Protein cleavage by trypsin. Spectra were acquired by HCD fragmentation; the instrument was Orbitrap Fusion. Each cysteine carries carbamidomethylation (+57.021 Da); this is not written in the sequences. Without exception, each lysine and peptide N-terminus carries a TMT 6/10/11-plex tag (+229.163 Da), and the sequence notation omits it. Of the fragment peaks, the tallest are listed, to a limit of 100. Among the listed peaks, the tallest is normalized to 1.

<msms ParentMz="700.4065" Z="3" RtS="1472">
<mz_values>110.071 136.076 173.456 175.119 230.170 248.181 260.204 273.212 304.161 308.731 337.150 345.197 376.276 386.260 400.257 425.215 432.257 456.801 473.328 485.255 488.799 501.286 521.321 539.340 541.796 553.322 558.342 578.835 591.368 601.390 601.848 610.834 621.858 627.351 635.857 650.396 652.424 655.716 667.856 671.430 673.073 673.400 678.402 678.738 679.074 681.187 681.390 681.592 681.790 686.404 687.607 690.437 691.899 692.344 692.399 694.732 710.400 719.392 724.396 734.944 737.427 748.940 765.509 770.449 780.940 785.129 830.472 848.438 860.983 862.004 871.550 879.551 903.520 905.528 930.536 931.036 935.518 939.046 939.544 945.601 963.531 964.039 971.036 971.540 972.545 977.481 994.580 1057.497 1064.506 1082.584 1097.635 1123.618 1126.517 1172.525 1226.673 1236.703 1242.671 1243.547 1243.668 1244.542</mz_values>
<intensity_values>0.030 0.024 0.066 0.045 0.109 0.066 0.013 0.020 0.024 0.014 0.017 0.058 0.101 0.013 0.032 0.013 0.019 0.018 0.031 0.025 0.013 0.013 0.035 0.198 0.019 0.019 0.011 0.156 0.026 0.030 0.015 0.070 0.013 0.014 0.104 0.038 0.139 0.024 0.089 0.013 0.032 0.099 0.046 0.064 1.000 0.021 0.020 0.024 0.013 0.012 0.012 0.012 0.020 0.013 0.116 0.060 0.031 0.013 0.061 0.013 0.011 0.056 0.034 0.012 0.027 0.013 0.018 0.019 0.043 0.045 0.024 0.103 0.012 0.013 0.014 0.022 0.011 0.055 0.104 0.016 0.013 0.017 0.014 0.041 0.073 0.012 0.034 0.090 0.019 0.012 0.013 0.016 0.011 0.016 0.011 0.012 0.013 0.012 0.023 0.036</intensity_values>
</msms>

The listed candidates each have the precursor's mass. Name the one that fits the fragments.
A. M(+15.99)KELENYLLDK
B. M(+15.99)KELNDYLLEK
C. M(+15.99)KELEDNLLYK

Candidate C: M(+15.99)KELEDNLLYK. Matched b and y ions by option: 8 for A, 6 for B and 16 for C.

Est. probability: 99%
Identified fragments: 136.08: immonium Y, 230.17: tag ion, 376.28: y1, 432.26: b3++, 488.80: b4++, 539.34: y2, 553.32: b5++, 610.83: b6++, 652.42: y3, 667.86: b7++, 679.07: precursor-CH4SO+++, 694.73: precursor-NH3+++, 724.40: b8++, 765.51: y4, 780.94: b9++, 862.00: y10++, 879.55: y5, 994.58: y6, 1123.62: y7, 1236.70: y8